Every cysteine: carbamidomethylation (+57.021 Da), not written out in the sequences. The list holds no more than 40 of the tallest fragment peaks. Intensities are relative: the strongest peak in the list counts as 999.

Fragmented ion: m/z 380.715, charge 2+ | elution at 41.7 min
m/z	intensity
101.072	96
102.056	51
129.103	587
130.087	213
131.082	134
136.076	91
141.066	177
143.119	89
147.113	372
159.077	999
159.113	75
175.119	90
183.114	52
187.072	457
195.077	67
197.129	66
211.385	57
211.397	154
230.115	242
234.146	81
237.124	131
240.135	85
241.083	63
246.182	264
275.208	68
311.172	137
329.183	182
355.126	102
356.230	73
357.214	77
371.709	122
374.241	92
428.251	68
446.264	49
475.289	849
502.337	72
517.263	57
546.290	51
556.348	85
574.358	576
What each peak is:
147.113: y1
246.182: y2
374.241: y3
475.289: y4
574.358: y5
187.072: b2
129.103: y1-H2O
130.087: y1-NH3
356.230: y3-H2O
357.214: y3-NH3
556.348: y5-H2O
159.077: a2
371.709: precursor-H2O++
230.115: int. TQ
311.172: int. VTQ-H2O
329.183: int. VTQ
428.251: int. VTQV
101.072: Imm-Q
Suggested sequence: DAVTQVK (confident)
PTMs: none
Molecular formula: C32H57N9O12
Matched intensity: 75%
Bond coverage: 5 of 6
Measured neutral mass: 759.415 Da
Order taken from the database: D1-A2

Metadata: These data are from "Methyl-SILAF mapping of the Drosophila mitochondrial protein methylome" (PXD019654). In terms of species, the sample is from Drosophila melanogaster. Enzyme: trypsin. Fragmentation type: HCD.